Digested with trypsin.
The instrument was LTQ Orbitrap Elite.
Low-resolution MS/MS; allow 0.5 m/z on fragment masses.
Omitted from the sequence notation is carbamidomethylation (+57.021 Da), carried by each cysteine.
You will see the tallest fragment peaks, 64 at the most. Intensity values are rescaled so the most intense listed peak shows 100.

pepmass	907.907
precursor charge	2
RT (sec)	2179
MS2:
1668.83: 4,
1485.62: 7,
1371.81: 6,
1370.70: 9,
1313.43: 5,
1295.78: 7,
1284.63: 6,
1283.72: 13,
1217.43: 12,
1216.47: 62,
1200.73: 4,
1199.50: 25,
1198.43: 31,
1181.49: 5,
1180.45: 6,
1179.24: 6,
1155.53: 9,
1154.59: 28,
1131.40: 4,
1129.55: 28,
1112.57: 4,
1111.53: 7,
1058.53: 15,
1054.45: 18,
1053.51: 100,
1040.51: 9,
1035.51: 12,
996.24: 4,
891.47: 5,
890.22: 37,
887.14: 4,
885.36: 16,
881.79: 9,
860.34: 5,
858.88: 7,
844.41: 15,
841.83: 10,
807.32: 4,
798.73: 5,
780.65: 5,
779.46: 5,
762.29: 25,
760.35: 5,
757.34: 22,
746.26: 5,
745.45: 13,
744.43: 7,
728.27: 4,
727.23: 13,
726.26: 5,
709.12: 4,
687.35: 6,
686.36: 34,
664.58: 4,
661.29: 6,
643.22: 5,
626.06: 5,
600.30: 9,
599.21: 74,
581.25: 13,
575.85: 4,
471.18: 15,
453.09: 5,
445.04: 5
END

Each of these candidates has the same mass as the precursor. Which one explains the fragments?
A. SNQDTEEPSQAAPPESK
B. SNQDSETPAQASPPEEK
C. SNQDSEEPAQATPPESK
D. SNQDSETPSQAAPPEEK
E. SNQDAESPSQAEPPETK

(B)

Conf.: 99%
Marked peaks: b4 445.04, y5-H2O 581.25, y5 599.21, y5 M+1 600.30, b6-H2O 643.22, b6 661.29, y6 686.36, y6 M+1 687.35, b7-H2O 744.43, y7 757.34, b7 762.29, y15 2+ 807.32, y8 885.36, y10-H2O 1035.51, b10-H2O 1040.51, y10 1053.51, y10 M+1 1054.45, b10 1058.53, b11-H2O 1111.53, b11 1129.55, y11 1154.59, y11 M+1 1155.53, b12-H2O 1198.43, b12 1216.47, b12 M+1 1217.43, y12 1283.72, y12 M+1 1284.63, b13 1313.43, y13 1370.70, y13 M+1 1371.81, y14 1485.62, b16 1668.83